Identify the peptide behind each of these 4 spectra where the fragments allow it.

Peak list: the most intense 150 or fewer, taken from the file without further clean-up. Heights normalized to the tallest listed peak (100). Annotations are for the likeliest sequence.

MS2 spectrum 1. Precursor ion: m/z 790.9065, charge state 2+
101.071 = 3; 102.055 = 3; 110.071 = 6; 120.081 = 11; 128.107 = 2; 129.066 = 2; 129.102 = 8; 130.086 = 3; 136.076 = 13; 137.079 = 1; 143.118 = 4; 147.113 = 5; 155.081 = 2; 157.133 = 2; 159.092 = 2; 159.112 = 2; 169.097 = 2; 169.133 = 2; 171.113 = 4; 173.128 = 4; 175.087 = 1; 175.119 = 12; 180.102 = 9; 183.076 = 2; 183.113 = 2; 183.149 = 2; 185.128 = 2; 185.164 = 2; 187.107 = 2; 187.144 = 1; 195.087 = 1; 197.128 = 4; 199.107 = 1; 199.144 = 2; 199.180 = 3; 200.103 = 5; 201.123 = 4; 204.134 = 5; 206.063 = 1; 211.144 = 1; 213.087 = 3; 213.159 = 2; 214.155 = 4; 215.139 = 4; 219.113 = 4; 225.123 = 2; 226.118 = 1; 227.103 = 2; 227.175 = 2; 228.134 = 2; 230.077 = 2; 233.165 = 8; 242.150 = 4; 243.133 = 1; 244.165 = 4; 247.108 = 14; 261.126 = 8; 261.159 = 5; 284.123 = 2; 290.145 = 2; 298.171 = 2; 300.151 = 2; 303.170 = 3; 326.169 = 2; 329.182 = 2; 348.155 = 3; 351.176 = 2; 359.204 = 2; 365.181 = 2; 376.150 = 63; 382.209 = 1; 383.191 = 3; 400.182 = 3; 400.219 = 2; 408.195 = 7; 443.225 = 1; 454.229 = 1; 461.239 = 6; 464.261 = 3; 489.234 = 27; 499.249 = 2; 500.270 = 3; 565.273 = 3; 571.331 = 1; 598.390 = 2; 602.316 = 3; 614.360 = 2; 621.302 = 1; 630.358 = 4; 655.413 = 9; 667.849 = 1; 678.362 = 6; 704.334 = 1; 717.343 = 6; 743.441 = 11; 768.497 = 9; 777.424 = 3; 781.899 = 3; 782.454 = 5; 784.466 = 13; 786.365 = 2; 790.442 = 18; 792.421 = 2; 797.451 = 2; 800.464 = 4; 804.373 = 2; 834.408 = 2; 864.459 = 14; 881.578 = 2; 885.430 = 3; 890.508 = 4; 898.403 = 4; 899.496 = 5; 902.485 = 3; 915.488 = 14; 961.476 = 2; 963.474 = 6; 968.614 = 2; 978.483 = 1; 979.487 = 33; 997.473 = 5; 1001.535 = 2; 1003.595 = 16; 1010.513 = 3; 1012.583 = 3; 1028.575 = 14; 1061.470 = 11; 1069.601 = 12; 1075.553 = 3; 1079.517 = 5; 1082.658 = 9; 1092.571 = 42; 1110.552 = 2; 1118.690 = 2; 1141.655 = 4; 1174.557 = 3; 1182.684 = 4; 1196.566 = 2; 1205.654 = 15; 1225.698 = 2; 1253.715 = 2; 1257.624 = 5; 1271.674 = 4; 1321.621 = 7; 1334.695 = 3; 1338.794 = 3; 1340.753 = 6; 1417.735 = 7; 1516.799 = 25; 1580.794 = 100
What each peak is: 175.119 (y1+ +R), 290.145 (y2+ +D), 565.273 (y4+ +M[Oxidation]K), 678.362 (y5+ +I), 777.424 (y6+ +V), 864.459 (y7+ +S), 979.487 (y8+ +D), 1092.571 (y9+ +I), 1205.654 (y10+ +I), 1334.695 (y11+ +E), 667.849 (y11++), 247.108 (b2+ +[Delta:H(2)C(2)]-YG), 376.150 (b3+ +E), 489.234 (b4+ +I), 602.316 (b5+ +I), 717.343 (b6+ +D), 804.373 (b7+ +S), 614.360 (y5-CH4SO+), 800.464 (y7-CH4SO+), 915.488 (y8-CH4SO+), 961.476 (y8-H2O+), 1028.575 (y9-CH4SO+), 1075.553 (y9-NH3+), 1141.655 (y10-CH4SO+), 786.365 (b7-H2O+), 885.430 (b8-H2O+), 219.113 (a2+), 348.155 (a3+), 461.239 (a4+), 781.899 (precursor-H2O++), 1580.794 (precursor+), 102.055 (E immonium), 136.076 (Y immonium), 137.079 (Y immonium iso1)
Match: [Delta:H(2)C(2)]-YGEIIDSVIM[Oxidation]KDR
Match probability: 0.80

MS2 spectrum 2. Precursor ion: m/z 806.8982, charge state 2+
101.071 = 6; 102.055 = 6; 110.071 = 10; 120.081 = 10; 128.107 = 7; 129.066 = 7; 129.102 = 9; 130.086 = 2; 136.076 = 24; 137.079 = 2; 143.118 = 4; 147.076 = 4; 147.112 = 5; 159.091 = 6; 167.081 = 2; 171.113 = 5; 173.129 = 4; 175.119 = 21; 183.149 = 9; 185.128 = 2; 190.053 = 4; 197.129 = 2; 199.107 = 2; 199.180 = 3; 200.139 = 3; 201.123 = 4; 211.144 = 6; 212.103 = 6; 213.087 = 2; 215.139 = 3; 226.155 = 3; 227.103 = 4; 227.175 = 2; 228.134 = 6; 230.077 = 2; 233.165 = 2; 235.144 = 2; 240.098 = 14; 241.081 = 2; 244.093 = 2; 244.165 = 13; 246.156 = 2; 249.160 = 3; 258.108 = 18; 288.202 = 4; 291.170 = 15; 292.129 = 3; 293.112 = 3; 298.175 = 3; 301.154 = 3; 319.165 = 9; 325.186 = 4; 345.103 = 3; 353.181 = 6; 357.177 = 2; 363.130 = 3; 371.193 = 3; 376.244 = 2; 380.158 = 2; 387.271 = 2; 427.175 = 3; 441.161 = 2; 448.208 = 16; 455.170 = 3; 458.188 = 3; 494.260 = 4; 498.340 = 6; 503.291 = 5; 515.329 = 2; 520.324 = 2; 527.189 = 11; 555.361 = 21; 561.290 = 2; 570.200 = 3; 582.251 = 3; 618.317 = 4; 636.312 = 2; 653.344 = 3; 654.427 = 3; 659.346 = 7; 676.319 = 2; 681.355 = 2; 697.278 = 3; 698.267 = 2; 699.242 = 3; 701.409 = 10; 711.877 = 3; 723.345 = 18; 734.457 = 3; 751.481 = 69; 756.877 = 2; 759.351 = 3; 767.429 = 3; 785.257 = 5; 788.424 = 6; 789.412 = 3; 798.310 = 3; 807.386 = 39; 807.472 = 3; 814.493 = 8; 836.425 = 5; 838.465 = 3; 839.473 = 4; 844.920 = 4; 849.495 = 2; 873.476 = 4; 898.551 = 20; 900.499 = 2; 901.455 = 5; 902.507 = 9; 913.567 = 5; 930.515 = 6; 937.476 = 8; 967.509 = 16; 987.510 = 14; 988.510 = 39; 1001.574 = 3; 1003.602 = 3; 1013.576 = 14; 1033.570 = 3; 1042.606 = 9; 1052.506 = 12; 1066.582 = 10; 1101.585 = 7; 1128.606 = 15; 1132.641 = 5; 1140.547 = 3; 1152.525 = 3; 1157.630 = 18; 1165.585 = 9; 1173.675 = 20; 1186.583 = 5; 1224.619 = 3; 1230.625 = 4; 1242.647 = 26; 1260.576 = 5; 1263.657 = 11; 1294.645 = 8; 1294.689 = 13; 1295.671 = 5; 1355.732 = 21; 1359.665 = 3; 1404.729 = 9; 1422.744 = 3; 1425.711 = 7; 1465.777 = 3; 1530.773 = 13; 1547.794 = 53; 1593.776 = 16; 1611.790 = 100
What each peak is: 175.119 (y1+ +R), 636.312 (y5+), 723.345 (y6+ +S), 836.425 (y7+ +I), 937.476 (y8+ +T), 1052.506 (y9+ +D), 1165.585 (y10+ +L), 319.165 (b2+ +[Acetyl]-LY), 448.208 (b3+ +E), 561.290 (b4+ +L), 676.319 (b5+ +D), 659.346 (y6-CH4SO+), 873.476 (y8-CH4SO+), 988.510 (y9-CH4SO+), 1101.585 (y10-CH4SO+), 1230.625 (y11-CH4SO+), 301.154 (b2-H2O+), 759.351 (b6-H2O+), 128.107 (a1+), 291.170 (a2+), 102.055 (E immonium), 136.076 (Y immonium), 137.079 (Y immonium iso1)
Match: [Acetyl]-LYELDTISSNIM[Oxidation]R
Match probability: 0.70

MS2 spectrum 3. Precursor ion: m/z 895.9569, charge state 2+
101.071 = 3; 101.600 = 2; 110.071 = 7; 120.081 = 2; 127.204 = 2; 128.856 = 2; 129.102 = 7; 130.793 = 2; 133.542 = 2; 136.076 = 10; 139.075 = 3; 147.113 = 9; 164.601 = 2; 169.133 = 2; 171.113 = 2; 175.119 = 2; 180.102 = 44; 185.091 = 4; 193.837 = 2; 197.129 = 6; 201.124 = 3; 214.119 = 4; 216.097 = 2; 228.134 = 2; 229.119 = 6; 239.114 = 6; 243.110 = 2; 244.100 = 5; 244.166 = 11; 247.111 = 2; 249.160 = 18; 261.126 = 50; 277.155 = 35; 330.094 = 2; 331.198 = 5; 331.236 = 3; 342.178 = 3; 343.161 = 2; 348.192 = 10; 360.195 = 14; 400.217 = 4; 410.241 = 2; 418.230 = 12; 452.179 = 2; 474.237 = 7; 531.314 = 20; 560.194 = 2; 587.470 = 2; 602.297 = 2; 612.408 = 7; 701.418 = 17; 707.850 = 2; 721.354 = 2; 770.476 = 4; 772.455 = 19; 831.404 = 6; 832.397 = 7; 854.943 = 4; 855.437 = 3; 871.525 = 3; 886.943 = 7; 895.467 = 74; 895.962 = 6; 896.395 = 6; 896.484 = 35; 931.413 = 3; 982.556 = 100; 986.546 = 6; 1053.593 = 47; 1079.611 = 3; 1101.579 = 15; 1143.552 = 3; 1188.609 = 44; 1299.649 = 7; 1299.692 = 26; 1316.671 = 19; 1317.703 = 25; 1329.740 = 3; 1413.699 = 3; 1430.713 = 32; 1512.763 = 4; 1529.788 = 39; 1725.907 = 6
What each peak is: 147.113 (y1+ +K), 244.166 (y2+ +P), 331.198 (y3+ +S), 418.230 (y4+ +S), 531.314 (y5+ +I), 701.418 (y7+ +GI), 772.455 (y8+ +A), 871.525 (y9+ +V), 986.546 (y10+ +D), 1101.579 (y11+ +D), 1188.609 (y12+ +S), 1316.671 (y13+ +Q), 1430.713 (y14+ +N), 1529.788 (y15+ +V), 261.126 (b2+ +IM[Oxidation]), 360.195 (b3+ +V), 474.237 (b4+ +N), 602.297 (b5+ +Q), 129.102 (y1-H2O+), 400.217 (y4-H2O+), 1299.649 (y13-NH3+), 1512.763 (y15-NH3+), 197.129 (b2-CH4SO+), 410.241 (b4-CH4SO+), 886.943 (precursor-NH3++), 171.113 (int(VA)), 185.091 (int(SP)), 201.124 (int(IS)), 214.119 (int(VN)), 216.097 (int(QS)), 228.134 (int(VAG)), 243.110 (int(NQ)), 247.111 (int(M[Oxidation]V)), 342.178 (int(VNQ)), 343.161 (int(DVAG)), 101.071 (Q immonium)
Match: IM[Oxidation]VNQSDDVAGIISSPK via the M+1 peak
Match probability: 0.99

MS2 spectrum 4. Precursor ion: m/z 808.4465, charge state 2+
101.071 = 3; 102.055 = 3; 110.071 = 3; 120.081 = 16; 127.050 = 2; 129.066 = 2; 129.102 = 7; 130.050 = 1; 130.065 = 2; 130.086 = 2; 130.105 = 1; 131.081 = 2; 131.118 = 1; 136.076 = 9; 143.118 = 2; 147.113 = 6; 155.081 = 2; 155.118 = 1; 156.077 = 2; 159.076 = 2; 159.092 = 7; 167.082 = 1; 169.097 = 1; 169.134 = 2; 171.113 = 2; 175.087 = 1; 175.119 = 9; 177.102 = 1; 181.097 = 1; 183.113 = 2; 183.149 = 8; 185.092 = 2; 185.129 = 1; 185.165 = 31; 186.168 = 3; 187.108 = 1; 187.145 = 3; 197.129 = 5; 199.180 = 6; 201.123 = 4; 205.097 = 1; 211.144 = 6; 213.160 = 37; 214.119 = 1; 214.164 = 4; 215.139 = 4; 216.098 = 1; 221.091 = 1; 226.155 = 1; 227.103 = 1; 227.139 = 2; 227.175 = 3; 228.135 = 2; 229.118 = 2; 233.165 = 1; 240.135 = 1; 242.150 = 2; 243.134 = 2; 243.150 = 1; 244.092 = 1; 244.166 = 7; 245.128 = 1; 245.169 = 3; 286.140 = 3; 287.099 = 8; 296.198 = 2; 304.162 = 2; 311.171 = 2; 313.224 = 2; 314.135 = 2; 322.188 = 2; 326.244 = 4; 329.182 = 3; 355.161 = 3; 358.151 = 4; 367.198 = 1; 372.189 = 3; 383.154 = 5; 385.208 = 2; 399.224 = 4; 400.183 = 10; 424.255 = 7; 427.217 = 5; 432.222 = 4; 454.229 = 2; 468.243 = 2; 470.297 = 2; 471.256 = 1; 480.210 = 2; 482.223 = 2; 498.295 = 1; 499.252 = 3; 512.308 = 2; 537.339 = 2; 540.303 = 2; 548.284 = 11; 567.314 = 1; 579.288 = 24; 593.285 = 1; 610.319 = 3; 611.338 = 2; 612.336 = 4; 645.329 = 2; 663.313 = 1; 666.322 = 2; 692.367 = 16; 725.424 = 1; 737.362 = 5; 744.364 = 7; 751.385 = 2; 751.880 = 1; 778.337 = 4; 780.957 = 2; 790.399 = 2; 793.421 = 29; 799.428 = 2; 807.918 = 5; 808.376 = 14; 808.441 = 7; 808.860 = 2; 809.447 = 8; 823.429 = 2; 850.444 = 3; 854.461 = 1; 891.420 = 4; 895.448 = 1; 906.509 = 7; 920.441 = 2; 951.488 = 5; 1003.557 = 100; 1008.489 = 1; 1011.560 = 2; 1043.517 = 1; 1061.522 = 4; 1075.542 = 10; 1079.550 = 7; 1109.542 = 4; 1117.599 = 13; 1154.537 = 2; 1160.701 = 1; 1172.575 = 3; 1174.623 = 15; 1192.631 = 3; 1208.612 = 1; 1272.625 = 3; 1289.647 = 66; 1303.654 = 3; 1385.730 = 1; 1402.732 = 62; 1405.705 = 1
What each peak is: 175.119 (y1+ +R), 666.322 (y5+), 737.362 (y6+ +A), 850.444 (y7+ +I), 951.488 (y8+ +T), 1079.550 (y9+ +Q), 1192.631 (y10+ +L), 197.129 (b2+ +[Delta:H(2)C(2)]-LG), 296.198 (b3+ +V), 424.255 (b4+ +Q), 537.339 (b5+ +L), 1174.623 (y10-H2O+), 1303.654 (y11-NH3+), 1402.732 (y12-NH3+), 169.134 (a2+), 808.441 (precursor++), 471.256 (int(QLQT)), 101.071 (Q immonium), 120.081 (F immonium)
Match: [Delta:H(2)C(2)]-LGVQLQTIATDFQR
Match probability: 0.85

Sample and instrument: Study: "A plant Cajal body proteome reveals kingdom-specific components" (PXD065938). Source organism: Nicotiana benthamiana. Cleaved with trypsin. The peak lists were processed by MaxQuant, which moves fragments of known charge to their 1+ m/z.